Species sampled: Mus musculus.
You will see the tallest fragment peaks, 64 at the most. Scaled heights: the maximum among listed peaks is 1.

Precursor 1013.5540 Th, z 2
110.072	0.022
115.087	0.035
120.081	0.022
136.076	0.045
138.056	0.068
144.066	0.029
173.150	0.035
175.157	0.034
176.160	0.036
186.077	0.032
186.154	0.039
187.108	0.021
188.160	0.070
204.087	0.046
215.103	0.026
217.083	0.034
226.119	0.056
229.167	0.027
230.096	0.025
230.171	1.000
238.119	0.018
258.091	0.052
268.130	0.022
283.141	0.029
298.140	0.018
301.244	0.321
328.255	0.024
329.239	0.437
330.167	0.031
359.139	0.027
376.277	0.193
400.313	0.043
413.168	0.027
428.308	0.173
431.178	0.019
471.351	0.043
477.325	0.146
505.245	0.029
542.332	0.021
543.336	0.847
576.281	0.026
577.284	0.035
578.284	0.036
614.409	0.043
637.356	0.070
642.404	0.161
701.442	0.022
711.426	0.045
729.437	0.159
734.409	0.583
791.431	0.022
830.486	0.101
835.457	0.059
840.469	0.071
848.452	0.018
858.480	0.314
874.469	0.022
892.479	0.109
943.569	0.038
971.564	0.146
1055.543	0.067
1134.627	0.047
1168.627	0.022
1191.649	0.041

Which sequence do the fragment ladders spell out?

At charge 2+, a precursor m/z of 1013.5540 gives a neutral mass of 2025.093 Da.

Start at 19.018 (water plus a proton) and follow the y series from the C-terminus:
y1 376.277: +357.259 = K(+229.16)
y2 477.325: +101.048 = T
y3 637.356: +160.031 = C(+57.02)
y4 734.409: +97.053 = P
y5 835.457: +101.048 = T
y6 892.479: +57.022 = G
y7 1055.543: +163.064 = Y
y8 1168.627: +113.084 = L/I
From: last y ion; to: whole peptide (MH+); difference: 857.47 = a gap of unknown composition

Reading the b ions from the N-terminus, with a proton (1.007) as the start:
b1 329.239: +328.232 = V with the terminal +229.16
b2 428.308: +99.069 = V
b3 543.336: +115.028 = possibly D
b4 642.404: +99.068 = V
b5 729.437: +87.033 = S
b6 858.480: +129.043 = E
b7 971.564: +113.084 = L/I
b8 1134.627: +163.063 = Y
b9 1191.649: +57.022 = G

Result: [TMT6plex]-VV{115.028}VSELYGTPC[Carbamidomethyl]TK[TMT6plex], incomplete where a mass is shown. Leu and Ile weigh the same, so both are written L.

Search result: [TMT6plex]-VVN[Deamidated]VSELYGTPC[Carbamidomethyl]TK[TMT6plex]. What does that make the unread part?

115.028 Da is N[Deamidated], whose residues add up to 115.027.
Its calculated mass is 2025.086 Da, and the precursor gives 2025.093.

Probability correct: 0.99
Assigned peaks: intact tag (230.171), b_3 (543.336), y_4 (734.409), b_1 (329.239), a_1 (301.244), b_6 (858.480), y_1 (376.277), b_2 (428.308), b_4 (642.404), b_5 (729.437), b_7 (971.564), y_2 (477.325), y_6 (892.479), a_6 (830.486), b_6-H2O (840.469), y_3 (637.356), y_7 (1055.543), y_5 (835.457), int PC[Carbamidomethyl] (258.091), b_8 (1134.627), imm(Y) (136.076), b_5-H2O (711.426), a_2 (400.313), a_4 (614.409), b_9 (1191.649), a_7 (943.569), int SE (217.083), int SEL (330.167), int TPC[Carbamidomethyl] (359.139), int VN[Deamidated] (215.103), int PC[Carbamidomethyl]-CO (230.096), y_8 (1168.627), a_5 (701.442), y_6-H2O (874.469), int VS (187.108), int N[Deamidated]VSE (431.178)